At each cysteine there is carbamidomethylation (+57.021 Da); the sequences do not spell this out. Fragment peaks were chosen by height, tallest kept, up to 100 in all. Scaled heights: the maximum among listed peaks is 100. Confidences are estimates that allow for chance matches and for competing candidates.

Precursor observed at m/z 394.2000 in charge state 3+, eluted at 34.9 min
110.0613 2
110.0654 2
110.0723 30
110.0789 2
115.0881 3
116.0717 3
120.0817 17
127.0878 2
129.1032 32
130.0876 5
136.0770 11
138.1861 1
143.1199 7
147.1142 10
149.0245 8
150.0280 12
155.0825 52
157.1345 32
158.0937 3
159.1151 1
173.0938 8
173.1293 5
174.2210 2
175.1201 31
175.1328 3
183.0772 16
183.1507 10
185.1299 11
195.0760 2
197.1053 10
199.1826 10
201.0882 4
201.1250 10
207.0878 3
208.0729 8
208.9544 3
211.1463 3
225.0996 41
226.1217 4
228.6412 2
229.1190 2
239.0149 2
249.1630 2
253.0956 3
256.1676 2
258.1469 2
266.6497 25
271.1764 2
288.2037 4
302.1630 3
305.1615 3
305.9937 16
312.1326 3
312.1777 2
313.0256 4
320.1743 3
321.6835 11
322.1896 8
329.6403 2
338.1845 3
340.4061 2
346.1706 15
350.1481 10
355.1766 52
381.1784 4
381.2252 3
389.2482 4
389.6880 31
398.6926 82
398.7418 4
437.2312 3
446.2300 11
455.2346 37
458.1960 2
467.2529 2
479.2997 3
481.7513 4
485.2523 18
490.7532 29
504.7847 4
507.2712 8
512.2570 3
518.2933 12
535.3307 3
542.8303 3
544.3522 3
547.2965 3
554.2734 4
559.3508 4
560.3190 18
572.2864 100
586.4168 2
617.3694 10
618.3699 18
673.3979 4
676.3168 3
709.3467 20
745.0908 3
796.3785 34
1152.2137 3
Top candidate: EAALSHSYFR
ID confidence: 99%
Mods: none
Chemical formula: C53H77N15O16
Mass error: +9.2 ppm
Matched intensity: 63%
Protein match: Cyclin-dependent kinase 18 (CDK18, Q07002)
Organism: Homo sapiens
Peak annotations:
* 572.2864 = y(4)
* 398.6926 = y(6)^2
* 355.1766 = y(5)^2
* 225.0996 = int. SH
* 455.2346 = y(7)^2
* 796.3785 = y(6)
* 157.1345 = int. AL-CO
* 389.6880 = y(6)-H2O^2
* 175.1201 = y(1)
* 110.0723 = imm H
* 490.7532 = y(8)^2
* 709.3467 = y(5)
* 485.2523 = y(3)
* 120.0817 = imm F
* 183.0772 = b(2)-H2O
* 346.1706 = y(5)-H2O^2
* 446.2300 = y(7)-H2O^2
* 185.1299 = int. AL
* 136.0770 = imm Y
* 197.1053 = int. SH-CO
* 201.1250 = int. LS
* 322.1896 = y(2)
* 173.0938 = a(2)
* 173.1293 = int. LS-CO
* 201.0882 = b(2)
* 481.7513 = y(8)-H2O^2
* 554.2734 = y(4)-H2O
* 320.1743 = int. LSH-H2O
* 207.0878 = int. SH-H2O
* 312.1326 = int. SHS
* 338.1845 = int. LSH
* 158.0937 = y(1)-NH3
* 305.1615 = y(2)-NH3
* 256.1676 = int. AAL

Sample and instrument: Sample source (organism): Homo sapiens. Fragmented using HCD.